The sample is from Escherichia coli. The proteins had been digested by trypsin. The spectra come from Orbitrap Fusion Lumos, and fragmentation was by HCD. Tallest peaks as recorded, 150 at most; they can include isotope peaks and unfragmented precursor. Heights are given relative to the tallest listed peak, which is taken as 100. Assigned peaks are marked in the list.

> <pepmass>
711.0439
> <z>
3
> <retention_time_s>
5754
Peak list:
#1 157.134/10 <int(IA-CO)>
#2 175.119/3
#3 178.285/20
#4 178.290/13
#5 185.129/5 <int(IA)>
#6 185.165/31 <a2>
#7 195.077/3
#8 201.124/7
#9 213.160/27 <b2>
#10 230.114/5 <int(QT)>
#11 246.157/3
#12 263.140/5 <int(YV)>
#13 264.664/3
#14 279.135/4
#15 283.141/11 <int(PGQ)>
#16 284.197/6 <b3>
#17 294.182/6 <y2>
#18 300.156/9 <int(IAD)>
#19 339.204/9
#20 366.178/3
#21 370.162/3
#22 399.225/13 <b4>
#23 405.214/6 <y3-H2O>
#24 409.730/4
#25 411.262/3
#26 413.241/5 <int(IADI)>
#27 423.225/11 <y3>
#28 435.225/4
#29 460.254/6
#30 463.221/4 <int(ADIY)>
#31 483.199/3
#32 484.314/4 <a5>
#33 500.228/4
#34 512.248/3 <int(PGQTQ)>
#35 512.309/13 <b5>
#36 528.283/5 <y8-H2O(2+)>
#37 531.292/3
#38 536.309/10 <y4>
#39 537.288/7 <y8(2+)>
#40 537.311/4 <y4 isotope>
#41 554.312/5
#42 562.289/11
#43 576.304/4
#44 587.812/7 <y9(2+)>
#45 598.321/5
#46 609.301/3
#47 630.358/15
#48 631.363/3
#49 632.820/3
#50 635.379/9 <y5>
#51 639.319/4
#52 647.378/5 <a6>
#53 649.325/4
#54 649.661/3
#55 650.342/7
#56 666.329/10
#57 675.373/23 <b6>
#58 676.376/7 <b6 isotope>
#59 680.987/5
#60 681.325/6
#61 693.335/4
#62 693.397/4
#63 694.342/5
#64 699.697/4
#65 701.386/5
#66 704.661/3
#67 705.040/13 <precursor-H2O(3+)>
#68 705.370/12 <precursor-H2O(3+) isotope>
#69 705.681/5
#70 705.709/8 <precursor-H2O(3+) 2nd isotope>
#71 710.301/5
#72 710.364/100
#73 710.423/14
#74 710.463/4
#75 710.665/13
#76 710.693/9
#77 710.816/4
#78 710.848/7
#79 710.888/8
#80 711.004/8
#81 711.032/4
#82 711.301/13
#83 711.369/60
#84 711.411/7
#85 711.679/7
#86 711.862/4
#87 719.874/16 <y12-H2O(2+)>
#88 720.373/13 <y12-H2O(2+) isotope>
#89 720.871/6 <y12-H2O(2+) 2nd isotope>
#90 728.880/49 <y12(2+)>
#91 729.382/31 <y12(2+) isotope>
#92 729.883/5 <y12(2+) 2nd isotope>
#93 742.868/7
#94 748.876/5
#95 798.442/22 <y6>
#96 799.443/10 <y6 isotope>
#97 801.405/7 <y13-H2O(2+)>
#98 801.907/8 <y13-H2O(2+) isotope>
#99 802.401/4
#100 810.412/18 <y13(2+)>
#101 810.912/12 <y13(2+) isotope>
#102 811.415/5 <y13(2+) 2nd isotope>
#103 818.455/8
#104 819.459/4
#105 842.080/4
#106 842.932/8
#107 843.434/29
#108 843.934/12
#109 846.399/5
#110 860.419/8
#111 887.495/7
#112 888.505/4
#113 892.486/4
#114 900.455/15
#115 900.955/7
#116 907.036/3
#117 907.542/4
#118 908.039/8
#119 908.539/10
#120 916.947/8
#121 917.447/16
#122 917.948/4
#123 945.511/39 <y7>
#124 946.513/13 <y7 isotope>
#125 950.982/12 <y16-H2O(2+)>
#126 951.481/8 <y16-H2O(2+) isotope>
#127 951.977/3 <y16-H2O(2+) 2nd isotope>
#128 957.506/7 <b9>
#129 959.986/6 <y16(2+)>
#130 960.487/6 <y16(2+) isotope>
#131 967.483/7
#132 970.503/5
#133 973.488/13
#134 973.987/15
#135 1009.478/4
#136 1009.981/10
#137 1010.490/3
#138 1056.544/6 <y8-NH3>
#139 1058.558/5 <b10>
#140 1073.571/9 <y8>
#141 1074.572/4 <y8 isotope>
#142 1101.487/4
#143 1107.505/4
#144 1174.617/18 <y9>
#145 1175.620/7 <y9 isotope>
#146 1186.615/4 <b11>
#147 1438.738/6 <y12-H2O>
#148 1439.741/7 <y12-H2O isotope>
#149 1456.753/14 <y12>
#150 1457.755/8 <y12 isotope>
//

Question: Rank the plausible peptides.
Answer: {"VIADIYPGQTQFYVIEFK": "99%"}

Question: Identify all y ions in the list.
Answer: y2, y3, y4, y5, y6, y7, y8, y9, y12, y13 and y16.

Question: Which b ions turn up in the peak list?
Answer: b2, b3, b4, b5, b6, b9, b10 and b11.